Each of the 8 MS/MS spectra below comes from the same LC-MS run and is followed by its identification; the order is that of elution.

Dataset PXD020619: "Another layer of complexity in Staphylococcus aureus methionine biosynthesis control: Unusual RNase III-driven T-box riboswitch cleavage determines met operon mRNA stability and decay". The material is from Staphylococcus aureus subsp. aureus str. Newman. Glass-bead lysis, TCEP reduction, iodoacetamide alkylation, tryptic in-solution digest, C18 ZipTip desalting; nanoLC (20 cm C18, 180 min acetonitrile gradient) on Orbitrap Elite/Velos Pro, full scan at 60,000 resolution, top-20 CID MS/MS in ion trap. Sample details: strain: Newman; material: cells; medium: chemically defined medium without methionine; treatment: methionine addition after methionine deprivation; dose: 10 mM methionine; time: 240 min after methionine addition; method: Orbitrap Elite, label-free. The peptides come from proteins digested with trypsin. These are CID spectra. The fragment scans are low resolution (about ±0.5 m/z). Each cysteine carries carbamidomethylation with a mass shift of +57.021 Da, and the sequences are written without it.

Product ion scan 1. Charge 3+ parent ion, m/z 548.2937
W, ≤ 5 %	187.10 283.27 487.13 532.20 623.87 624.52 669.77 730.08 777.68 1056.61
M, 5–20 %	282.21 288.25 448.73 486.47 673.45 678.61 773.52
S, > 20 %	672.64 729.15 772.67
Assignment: VSLPGITEKDAEDIR - 90%
Molecular formula: C70H119N19O26
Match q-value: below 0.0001
Protein match: Pyruvate kinase (pyk, Q99TG5)
Species: Staphylococcus aureus
Fragment matches: y2 (288.25); y12++ (672.64); y12+++ (448.73); y13++ (729.15); y13+++ (486.47); y14++ (772.67); b2 (187.10); b13++ (678.61); b3-H2O (282.21)

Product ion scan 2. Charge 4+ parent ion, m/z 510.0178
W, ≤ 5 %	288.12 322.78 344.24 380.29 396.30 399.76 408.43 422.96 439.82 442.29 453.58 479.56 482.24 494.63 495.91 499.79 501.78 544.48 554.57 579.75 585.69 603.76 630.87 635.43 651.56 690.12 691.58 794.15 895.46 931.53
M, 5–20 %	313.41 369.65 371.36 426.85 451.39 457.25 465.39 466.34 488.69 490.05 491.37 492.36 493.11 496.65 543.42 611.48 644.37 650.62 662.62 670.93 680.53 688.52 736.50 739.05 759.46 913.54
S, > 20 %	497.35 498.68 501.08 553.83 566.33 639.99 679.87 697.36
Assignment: KALTETDGDIDKAIDYLR - 99%
Molecular formula: C88H145N23O32
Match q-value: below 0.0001
Protein match: Elongation factor Ts (tsf, A6QGF7)
Species: Staphylococcus aureus
Fragment matches: y3 (451.39); y4 (566.33); y8++ (497.35); y9++ (553.83); y9+++ (369.65); y10++ (611.48); y11++ (639.99); y12++ (697.36); b3 (313.41); b5 (543.42); b7 (759.46); b9 (931.53); b9++ (466.34); b13++ (679.87); b14++ (736.50); b14+++ (491.37); y13-H2O++ (739.05); b4-H2O (396.30); b9-H2O++ (457.25); b13-H2O++ (670.93); b6 or b12++ (644.37); b5 13C (544.48)

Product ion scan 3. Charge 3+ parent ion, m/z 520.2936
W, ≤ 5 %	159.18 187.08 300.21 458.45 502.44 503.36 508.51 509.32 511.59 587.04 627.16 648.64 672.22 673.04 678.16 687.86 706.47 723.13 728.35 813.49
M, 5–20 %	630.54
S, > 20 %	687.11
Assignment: SVLSGVVIDLDKEGK - 90%
Molecular formula: C68H119N17O24
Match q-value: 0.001
Protein match: Uncharacterized protein (NWMN_1197, A0A0H3K7U2)
Species: Staphylococcus aureus
Fragment matches: y11++ (587.04); y12++ (630.54); y13++ (687.11); y6-NH3 (672.22); a2 (159.18)

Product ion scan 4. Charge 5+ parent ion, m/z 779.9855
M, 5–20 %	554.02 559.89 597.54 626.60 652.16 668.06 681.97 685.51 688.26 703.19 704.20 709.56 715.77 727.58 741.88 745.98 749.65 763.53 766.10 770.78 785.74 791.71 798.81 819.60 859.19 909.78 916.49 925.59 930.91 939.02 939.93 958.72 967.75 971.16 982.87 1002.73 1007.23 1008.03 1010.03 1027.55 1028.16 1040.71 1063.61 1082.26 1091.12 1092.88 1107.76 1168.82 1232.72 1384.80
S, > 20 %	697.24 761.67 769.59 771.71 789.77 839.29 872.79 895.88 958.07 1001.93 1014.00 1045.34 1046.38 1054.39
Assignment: AKNVADQIGATTHVGNVLSSDTFYNADPTFNDAWKK - 90%
Molecular formula: C172H259N47O57
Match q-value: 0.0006
Protein match: Purine nucleoside phosphorylase DeoD-type (deoD, A0A0H3K9T7)
Species: Staphylococcus aureus
Fragment matches: y9++ (554.02); y18++ (1054.39); y18+++ (703.19); b17++ (839.29); b19++ (939.02); b20++ (982.87); b7-H2O (709.56); b14++ or y12++ (704.20); b22+++ or b7 (727.58); y24+++ or y15++ (909.78)

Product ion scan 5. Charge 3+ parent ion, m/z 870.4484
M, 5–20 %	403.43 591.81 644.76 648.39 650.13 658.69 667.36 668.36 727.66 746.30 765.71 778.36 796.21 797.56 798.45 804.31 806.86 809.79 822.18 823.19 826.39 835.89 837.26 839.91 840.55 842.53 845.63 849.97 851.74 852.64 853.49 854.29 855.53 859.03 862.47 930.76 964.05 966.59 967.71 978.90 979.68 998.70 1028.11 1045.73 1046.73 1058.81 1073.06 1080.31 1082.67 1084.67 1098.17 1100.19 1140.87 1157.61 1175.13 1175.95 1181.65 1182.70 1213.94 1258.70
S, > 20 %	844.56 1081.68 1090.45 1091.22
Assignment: LFGIPM(ox)GIKDNIITNGLETTCASK - 90%
Molecular formula: C113H189N29O37S2
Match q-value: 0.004
Protein match: Glutamyl-tRNA(Gln) amidotransferase subunit A (gatA, A6QIC8)
Species: Staphylococcus aureus
Fragment matches: y6 (667.36); y7 (796.21); y9 (966.59); y11 (1181.65); y20++ (1090.45); y22++ (1175.13); b12++ (658.69); b14++ (765.71); b20++ (1073.06); a4 (403.43); y9 13C (967.71)

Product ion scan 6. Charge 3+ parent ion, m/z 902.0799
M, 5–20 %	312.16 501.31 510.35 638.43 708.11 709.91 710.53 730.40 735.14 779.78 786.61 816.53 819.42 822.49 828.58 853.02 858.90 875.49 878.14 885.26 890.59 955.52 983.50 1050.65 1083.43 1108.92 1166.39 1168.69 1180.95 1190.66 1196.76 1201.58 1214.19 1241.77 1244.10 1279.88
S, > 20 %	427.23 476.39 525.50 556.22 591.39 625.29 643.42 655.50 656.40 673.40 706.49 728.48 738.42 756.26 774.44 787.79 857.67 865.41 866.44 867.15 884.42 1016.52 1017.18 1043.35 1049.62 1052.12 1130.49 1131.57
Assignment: ATIANMAPEYGATCGFFPVDDESLK - 90%
Molecular formula: C119H178N28O40S2
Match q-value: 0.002
Protein match: Aconitate hydratase A (acnA, P63433)
Species: Staphylococcus aureus
Fragment matches: y4 (476.39); y5 (591.39); y6 (706.49); y9 (1049.62); y9++ (525.50); y10 (1196.76); y18++ (1016.52); y19++ (1052.12); b7 (673.40); b12 (1190.66); b16++ (828.58); b24++ (1279.88); b7-H2O (655.50); b7-NH3 (656.40); b16-H2O++ (819.42); b23-H2O++ (1214.19); y9 13C (1050.65)

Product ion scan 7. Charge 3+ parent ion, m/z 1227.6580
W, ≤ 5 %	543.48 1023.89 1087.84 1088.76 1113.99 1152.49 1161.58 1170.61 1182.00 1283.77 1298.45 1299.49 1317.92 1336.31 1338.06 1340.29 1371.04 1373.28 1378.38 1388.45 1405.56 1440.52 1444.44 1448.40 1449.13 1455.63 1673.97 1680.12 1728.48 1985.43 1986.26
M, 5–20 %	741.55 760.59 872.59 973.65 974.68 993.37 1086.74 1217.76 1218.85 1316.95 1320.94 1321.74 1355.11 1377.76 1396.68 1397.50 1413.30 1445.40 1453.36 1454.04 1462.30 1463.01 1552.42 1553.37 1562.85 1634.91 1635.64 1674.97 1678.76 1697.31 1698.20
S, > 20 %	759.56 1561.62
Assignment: LNVSFPQAALGDEIKIPTLNNEVMLTIPAGTQTGK - 90%
Molecular formula: C163H270N42O52S
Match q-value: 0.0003
Protein match: Chaperone protein DnaJ (dnaJ, A6QHC2)
Species: Staphylococcus aureus
Fragment matches: y8 (759.56); y9 (872.59); y10 (973.65); y11 (1086.74); y12 (1217.76); y13 (1316.95); y16 (1673.97); y19++ (993.37); y25++ (1320.94); y28++ (1448.40); b24++ (1298.45); b25++ (1355.11); b26++ (1405.56); y8-H2O (741.55); b5-H2O (543.48); b26-H2O++ or b26-NH3++ (1396.68); y8 13C (760.59); y11 13C (1087.84); y13 13C (1317.92)

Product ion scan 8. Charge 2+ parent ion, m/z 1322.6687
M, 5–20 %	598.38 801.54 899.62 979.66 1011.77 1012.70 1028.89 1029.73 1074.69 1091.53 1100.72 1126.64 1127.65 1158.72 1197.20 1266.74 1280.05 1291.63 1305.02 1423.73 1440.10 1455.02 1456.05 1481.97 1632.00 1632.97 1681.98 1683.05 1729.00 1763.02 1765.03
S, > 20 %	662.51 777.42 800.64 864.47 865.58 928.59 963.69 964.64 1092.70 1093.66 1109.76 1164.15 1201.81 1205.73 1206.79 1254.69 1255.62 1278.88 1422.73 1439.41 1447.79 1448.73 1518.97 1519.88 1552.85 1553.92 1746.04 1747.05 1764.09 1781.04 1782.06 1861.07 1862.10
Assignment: IENQEGIDNIAEILEVSDGLM(ox)VAR - 90%
Molecular formula: C111H186N30O42S
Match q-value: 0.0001
Protein match: Pyruvate kinase (pyk, Q99TG5)
Species: Staphylococcus aureus
Fragment matches: y6 (662.51); y7 (777.42); y8 (864.47); y9 (963.69); y10 (1092.70); y11 (1205.73); y13 (1447.79); y14 (1518.97); y15 (1632.00); y16 (1746.04); y17 (1861.07); y22++ (1201.81); b8 (899.62); b10 (1126.64); b14 (1552.85); b15 (1681.98); b16 (1781.04); y10-H2O (1074.69); y16-NH3 (1729.00); b10-NH3 (1109.76); b13-NH3 (1422.73); b16-H2O (1763.02); b16-NH3 (1764.09); y8 13C (865.58); y9 13C (964.64); y10 13C (1093.66); y11 13C (1206.79); b13-NH3 13C (1423.73); y13 13C (1448.73); y14 13C (1519.88); b14 13C (1553.92); y15 13C (1632.97); b15 13C (1683.05); y16 13C (1747.05); b16-NH3 13C (1765.03); b16 13C (1782.06); y17 13C (1862.10)